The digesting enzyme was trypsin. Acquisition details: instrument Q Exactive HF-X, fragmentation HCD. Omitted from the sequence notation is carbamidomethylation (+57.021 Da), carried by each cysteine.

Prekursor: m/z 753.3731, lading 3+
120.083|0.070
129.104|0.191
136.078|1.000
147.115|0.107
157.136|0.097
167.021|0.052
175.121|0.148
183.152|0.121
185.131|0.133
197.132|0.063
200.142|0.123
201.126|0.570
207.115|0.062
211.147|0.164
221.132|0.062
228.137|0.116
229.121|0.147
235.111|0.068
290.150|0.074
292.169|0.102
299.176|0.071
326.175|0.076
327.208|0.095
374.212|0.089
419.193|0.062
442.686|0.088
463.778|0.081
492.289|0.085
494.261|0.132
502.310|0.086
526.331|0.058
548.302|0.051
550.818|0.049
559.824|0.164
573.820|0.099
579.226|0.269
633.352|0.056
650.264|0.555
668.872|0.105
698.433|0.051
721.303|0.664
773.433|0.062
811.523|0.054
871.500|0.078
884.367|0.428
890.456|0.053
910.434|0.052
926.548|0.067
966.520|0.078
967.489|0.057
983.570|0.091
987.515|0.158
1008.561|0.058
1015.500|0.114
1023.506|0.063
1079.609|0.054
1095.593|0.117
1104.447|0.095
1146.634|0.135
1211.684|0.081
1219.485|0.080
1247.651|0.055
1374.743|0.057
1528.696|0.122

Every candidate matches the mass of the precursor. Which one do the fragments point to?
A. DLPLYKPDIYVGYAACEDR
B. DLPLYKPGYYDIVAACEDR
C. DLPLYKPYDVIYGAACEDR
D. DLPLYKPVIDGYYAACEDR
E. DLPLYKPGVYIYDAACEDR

D fits best. Matches among the b and y ions: 14 for A, 11 for B, 11 for C, 19 for D and 15 for E.

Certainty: 99%
Interpreted peaks: y1 +R = 175.121; y2 +D = 290.150; y3 +E = 419.193; y4 +C = 579.226; y5 +A = 650.264; y6 +A = 721.303; y7 +Y = 884.367; y7 2+ = 442.686; y9 +GY = 1104.447; y10 +D = 1219.485; y13 +PVI = 1528.696; y15 2+ +YK = 910.434; y17 2+ +PL = 1015.500; b2 +DL = 229.121; b3 +P = 326.175; b8 = 926.548; b8 2+ = 463.778; b11 +IDG = 1211.684; b12 +Y = 1374.743; a2 = 201.126; LP-CO internal = 183.152; PV internal = 197.132; YA-CO internal = 207.115; LP internal = 211.147; YA internal = 235.111; YK internal = 292.169; PLY internal = 374.212; PLYK internal = 502.310; PLYKPV internal = 698.433; Y immonium = 136.078